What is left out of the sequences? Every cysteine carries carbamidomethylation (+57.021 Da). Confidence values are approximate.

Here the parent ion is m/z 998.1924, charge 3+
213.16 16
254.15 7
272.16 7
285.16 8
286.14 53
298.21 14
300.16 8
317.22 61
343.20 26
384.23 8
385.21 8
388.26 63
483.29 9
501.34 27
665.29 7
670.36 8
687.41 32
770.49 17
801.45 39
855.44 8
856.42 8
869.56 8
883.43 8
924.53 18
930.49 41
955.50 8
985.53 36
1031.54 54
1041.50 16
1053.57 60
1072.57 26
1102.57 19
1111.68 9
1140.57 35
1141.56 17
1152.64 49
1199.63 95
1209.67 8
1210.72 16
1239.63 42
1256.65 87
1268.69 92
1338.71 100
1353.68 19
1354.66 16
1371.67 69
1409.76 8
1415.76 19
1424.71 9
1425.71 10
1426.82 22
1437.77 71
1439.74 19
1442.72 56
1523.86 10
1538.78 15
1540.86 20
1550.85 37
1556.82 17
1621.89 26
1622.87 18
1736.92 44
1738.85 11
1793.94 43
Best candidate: VVVNAGERVEVGEVIADGPATENGELALGK 0.99
Modified residues: none; Molecular formula: C128H214N36O46; Mass error: +1.4 ppm; Explained intensity: 71%; Backbone bonds with an ion: 20 of 29; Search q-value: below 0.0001; Stretches of unproven order: N4-A5, G6-V9, G24-E25, L28-K30
Assigned peaks: 1338.71 b13, 1199.63 y12, 1256.65 y13, 1437.77 b14, 1371.67 y14, 388.26 y4, 317.22 y3, 1053.57 b10, 1442.72 y15, 1031.54 y10, 286.14 int EVG, 1152.64 b11, 1736.92 b17, 1793.94 b18, 1239.63 y13-NH3, 930.49 y9, 801.45 y8, 1550.85 b15, 687.41 y7, 501.34 y5, 1621.89 b16, 1102.57 y11, 924.53 b9, 213.16 int VI, 1538.78 y16-NH3, 298.21 b3, 1425.71 y15-H2O M+1, 483.29 b5, 1424.71 y15-H2O, 1209.67 b12, 384.23 int VVNA, 385.21 int VEVG, 300.16 int IAD, 285.16 int VNA
Probably mixed in: FTGEM[Oxidation]FPVSPETEAVIAR (2+, m/z 998.99): 985.53 y9, 1072.57 y10, 1268.69 y12, 1415.76 y13

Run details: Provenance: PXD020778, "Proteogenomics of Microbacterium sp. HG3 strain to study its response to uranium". Material from Microbacterium sp. was analysed. The sample: strain: HG3. Proteins were proteolysed with trypsin. Acquisition was done on Q Exactive HF.